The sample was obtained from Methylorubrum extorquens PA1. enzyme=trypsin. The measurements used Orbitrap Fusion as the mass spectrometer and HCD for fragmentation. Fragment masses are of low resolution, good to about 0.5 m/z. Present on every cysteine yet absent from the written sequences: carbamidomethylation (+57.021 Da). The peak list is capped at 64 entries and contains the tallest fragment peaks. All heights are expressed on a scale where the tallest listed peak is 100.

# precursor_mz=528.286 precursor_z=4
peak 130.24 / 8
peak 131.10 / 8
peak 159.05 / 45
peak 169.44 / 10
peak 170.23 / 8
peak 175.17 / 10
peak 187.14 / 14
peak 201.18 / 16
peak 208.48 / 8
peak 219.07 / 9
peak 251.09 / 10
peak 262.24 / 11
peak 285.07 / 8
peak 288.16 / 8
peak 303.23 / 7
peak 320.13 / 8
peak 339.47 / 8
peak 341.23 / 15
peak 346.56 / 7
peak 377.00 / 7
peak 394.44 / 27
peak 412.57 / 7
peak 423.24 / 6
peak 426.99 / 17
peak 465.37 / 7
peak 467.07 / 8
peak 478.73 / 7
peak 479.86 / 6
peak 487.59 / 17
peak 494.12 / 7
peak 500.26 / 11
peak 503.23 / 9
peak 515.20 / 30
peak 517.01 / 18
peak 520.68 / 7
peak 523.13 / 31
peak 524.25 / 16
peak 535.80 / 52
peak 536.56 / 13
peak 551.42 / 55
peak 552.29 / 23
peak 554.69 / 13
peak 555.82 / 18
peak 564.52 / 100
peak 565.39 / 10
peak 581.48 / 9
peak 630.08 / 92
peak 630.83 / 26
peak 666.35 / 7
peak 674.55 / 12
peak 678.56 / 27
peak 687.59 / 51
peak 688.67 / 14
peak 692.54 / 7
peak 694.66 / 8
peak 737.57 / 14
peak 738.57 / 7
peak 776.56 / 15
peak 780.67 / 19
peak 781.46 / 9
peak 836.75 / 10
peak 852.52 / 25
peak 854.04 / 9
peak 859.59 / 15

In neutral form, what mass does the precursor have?
Multiplying (m/z − 1.00728) by 4 gives a neutral mass of 2109.115 Da.

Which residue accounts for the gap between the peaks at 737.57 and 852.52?
A gap of 114.95 fits aspartate (D), residue mass 115.03.

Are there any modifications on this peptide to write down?
None to report.

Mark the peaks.
mz,ion
564.52,y10^2
630.08,y11^2
551.42,b5
535.80,y9^2
687.59,y12^2
159.05,imm. W
394.44,y6^2
852.52,b7
552.29,b5 iso1
780.67,y13^2
426.99,b7^2
201.18,y3^2
341.23,b3
737.57,b6
175.17,y1
288.16,y2
738.57,b6 iso1
494.12,b13^3

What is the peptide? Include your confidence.
LRAPLWDMGPADRETLLR
P(correct): 99%

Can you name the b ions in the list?
b3, b5, b6, b7 and b13.

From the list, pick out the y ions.
y1, y2, y3, y6, y9, y10, y11, y12 and y13.